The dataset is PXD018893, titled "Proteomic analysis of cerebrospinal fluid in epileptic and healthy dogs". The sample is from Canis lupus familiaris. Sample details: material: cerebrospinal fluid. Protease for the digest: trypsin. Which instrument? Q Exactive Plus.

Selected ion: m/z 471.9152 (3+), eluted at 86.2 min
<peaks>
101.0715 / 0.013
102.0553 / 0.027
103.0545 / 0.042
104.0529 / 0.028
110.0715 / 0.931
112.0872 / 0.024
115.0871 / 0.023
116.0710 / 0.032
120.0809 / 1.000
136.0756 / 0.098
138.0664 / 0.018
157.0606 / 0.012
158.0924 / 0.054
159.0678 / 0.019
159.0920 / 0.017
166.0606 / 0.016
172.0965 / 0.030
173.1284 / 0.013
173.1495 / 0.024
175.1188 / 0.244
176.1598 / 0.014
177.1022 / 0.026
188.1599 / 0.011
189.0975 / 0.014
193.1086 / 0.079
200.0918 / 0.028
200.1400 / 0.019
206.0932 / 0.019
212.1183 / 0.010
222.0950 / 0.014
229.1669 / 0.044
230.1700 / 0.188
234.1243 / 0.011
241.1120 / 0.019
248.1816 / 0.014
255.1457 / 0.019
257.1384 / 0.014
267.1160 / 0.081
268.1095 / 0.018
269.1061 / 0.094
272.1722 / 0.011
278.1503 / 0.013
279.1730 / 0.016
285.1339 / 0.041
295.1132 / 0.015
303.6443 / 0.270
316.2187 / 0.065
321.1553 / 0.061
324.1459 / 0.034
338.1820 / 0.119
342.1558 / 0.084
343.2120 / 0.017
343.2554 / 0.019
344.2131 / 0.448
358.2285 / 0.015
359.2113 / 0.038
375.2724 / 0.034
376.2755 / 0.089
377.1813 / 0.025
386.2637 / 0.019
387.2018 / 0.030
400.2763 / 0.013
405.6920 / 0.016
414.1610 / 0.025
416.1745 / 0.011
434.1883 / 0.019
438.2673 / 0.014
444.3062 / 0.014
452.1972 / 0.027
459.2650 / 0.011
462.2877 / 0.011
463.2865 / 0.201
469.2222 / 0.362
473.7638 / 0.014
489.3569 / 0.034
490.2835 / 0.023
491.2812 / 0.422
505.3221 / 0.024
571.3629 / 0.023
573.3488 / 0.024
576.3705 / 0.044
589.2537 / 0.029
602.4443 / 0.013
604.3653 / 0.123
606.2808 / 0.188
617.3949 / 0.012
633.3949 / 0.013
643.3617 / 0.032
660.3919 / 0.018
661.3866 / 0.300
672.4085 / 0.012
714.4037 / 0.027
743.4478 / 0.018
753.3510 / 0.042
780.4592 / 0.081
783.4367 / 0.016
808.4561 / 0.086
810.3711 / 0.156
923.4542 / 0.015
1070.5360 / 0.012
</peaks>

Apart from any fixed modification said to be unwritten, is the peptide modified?
Yes, list a TMT 6/10/11-plex tag on the N-terminus.

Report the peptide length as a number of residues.
Length: 9 residues.

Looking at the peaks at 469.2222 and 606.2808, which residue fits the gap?
The separation is 137.0586, consistent with histidine (H) at residue mass 137.0589.

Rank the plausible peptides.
{"(+229.16)-NFLGFHMYR": 0.99}

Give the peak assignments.
M immonium = 104.05; H immonium = 110.07; R-NH3 immonium = 112.09; F immonium = 120.08; Y immonium = 136.08; y1-NH3 = 158.09; y1 = 175.12; tag ion = 230.17; int HM-CO = 241.11; int FH-CO = 257.14; int MY-CO = 267.12; int HM = 269.11; int FH = 285.13; int MY = 295.11; y4²⁺ = 303.64; a1 = 316.22; y2-NH3 = 321.16; y2 = 338.18; int GFH = 342.16; b1 = 344.21; y5²⁺ = 377.18; y6²⁺ = 405.69; int FHM = 416.17; y3-NH3 = 452.20; a2 = 463.29; y3 = 469.22; b2 = 491.28; a3 = 576.37; y4-NH3 = 589.25; b3 = 604.37; y4 = 606.28; a4 = 633.39; b4 = 661.39; y5 = 753.35; a5 = 780.46; b5 = 808.46; y6 = 810.37; y7 = 923.45

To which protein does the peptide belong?
Angiotensinogen (AGT, A0A8C0NFU3), residues 164 to 172 (not unique: other genes encoding it, 1).

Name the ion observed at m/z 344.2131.
For m/z 344.2131, the assignment is b1: the first residue (N), charge 1+.